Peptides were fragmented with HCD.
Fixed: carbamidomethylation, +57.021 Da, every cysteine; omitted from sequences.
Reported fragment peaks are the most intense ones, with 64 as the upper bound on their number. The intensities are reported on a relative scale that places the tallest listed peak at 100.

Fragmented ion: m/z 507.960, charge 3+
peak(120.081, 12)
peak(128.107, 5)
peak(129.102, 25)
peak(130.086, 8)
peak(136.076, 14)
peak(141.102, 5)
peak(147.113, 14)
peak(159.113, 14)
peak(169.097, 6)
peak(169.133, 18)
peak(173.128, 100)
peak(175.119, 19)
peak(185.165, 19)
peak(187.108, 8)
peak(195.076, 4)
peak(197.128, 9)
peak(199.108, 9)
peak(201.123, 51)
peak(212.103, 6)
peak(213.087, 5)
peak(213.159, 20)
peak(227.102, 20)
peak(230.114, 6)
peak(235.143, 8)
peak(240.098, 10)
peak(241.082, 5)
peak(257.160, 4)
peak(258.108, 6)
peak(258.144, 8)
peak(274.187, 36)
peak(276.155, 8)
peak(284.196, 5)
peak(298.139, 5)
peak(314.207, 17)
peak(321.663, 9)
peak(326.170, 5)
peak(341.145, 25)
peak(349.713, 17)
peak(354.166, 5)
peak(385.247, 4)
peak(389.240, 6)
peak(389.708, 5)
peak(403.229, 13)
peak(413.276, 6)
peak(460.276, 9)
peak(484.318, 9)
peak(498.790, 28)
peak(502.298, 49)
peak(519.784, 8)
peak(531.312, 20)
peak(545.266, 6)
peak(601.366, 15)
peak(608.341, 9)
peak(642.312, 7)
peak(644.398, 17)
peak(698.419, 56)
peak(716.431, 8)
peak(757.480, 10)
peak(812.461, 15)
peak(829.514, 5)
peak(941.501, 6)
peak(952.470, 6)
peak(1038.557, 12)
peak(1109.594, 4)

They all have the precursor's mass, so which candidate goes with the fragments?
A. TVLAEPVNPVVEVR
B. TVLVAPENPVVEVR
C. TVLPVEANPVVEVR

B - TVLVAPENPVVEVR.

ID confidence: 99%
Fragment matches: 175.119 [y1], 274.187 [y2], 403.229 [y3], 502.298 [y4], 601.366 [y5], 698.419 [y6], 349.713 [y6(2+)], 812.461 [y7], 941.501 [y8], 1038.557 [y9], 519.784 [y9(2+)], 1109.594 [y10], 201.123 [b2], 314.207 [b3], 413.276 [b4], 257.160 [y2-NH3], 173.128 [a2], 141.102 [internal AP-CO], 169.097 [internal AP], 169.133 [internal PV-CO], 185.165 [internal VL-CO], 197.128 [internal PV], 199.108 [internal PE-CO], 212.103 [internal NP], 213.159 [internal VL], 227.102 [internal PE], 284.196 [internal LVA], 298.139 [internal APE], 341.145 [internal PEN]